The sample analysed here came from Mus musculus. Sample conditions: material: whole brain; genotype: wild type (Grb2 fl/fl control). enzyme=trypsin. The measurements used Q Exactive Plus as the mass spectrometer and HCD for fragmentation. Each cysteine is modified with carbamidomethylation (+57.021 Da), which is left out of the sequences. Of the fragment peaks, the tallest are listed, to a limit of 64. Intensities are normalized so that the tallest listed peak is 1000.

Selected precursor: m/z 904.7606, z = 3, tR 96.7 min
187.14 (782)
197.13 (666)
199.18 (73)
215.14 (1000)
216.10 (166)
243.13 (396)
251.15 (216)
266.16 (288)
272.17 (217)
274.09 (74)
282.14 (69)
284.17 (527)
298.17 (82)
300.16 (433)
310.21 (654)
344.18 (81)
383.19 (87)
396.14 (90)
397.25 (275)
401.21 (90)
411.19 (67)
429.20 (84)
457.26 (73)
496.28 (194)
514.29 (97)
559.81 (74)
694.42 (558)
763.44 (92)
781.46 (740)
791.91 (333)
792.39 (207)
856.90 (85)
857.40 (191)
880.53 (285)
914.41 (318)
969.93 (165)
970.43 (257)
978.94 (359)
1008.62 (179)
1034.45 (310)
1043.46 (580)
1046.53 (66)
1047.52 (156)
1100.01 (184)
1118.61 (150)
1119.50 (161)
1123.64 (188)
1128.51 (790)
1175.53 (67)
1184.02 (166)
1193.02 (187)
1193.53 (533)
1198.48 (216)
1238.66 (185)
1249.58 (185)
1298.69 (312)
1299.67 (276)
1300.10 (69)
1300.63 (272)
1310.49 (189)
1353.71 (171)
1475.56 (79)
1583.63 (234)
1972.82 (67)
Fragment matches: [(284.17, "y2"), (397.25, "y3"), (694.42, "y6"), (781.46, "y7"), (880.53, "y8"), (1008.62, "y9"), (1123.64, "y10"), (1238.66, "y11"), (1353.71, "y12"), (792.39, "y14^2+"), (856.90, "y15^2+"), (914.41, "y16^2+"), (978.94, "y17^2+"), (1043.46, "y18^2+"), (1100.01, "y19^2+"), (1128.51, "y20^2+"), (1193.02, "y21^2+"), (1249.58, "y22^2+"), (1300.10, "y23^2+"), (215.14, "b2"), (457.26, "b4"), (514.29, "b5"), (266.16, "y2-H2O"), (763.44, "y7-H2O"), (969.93, "y17-H2O^2+"), (970.43, "y17-NH3^2+"), (1034.45, "y18-H2O^2+"), (1119.50, "y20-H2O^2+"), (1184.02, "y21-H2O^2+"), (197.13, "b2-H2O"), (310.21, "b3-H2O"), (496.28, "b5-H2O"), (187.14, "a2"), (243.13, "LE internal"), (251.15, "LH internal"), (282.14, "LEG-H2O internal"), (298.17, "PTV internal"), (300.16, "LEG internal"), (344.18, "TLE internal"), (401.21, "TLEG internal"), (429.20, "EGLE internal")]
Leading candidate: LTLEGLEEDEDDDDDKVSPTVLHK
Conf.: 99%
Chemical formula: C114H182N28O48; Error: -2.3 ppm; Share of listed intensity explained: 76%; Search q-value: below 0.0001; From protein: Glycerophosphocholine phosphodiesterase GPCPD1 (Gpcpd1, Q8C0L9); Residues: 161-184; Order not shown by the fragments: P19-V21, H23-K24